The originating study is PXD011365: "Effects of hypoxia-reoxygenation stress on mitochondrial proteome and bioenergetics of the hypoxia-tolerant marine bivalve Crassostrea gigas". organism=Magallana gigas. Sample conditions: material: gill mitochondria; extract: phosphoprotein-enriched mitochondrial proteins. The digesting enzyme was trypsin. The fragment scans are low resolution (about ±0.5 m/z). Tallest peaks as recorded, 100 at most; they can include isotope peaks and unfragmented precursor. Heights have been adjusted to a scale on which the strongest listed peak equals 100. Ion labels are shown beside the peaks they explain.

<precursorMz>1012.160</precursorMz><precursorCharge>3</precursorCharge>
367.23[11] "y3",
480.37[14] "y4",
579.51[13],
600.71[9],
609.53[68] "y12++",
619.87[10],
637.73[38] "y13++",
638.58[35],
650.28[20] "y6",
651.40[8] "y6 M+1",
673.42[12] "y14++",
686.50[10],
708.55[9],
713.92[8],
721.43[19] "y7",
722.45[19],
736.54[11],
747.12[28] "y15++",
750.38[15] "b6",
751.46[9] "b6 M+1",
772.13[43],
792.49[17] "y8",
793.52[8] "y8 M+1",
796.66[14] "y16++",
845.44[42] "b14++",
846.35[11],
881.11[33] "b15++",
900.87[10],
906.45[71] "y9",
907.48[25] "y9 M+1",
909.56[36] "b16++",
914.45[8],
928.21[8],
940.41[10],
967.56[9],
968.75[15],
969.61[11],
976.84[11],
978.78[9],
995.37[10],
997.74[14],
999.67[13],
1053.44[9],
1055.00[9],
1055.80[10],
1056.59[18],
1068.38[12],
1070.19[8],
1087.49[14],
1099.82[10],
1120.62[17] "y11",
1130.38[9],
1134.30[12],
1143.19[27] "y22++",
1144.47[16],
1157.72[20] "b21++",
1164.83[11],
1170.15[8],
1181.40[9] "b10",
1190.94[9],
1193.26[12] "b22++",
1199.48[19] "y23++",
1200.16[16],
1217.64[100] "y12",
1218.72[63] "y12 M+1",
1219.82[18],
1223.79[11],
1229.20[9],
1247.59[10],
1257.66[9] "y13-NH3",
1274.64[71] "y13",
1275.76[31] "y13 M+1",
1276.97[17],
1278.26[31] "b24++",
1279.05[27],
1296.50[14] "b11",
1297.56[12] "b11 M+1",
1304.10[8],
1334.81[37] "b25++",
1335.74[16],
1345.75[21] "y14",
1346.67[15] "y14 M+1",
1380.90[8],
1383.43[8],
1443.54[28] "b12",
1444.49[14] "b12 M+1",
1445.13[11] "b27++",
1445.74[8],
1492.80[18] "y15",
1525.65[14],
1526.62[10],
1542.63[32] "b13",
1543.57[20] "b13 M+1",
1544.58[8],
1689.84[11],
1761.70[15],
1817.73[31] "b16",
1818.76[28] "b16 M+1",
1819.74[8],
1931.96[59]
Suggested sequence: MDYLNLGC(cam)DVDFVFAGPTINAAAVLGYK (secure, 99%)
PTMs: carbamidomethylation on C8
Formula: C138H208N32O41S2
Monoisotopic mass: 3033.4616 Da
Matched intensity: 61%
Precursor neutral mass: 3033.458 Da